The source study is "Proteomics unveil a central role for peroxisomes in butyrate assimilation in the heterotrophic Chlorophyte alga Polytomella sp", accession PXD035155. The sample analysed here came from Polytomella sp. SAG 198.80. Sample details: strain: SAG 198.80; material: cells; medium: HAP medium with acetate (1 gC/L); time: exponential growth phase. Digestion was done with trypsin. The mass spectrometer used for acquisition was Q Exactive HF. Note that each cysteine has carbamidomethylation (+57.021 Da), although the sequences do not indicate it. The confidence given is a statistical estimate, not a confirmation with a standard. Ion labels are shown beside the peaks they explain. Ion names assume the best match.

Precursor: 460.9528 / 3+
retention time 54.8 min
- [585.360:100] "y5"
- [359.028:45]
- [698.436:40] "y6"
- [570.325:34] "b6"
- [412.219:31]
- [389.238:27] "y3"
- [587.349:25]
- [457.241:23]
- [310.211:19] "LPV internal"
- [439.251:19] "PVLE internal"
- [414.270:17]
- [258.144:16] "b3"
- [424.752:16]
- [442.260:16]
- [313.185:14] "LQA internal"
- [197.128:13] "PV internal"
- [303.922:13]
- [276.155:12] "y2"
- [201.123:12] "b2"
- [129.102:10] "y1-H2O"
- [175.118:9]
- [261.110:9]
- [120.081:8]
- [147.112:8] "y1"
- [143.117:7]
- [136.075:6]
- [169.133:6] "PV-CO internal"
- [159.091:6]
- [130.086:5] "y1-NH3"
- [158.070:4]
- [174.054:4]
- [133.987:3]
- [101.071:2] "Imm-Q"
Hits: {"ISGLQALLPVLEK": "99%"}
Matched intensity: 58% | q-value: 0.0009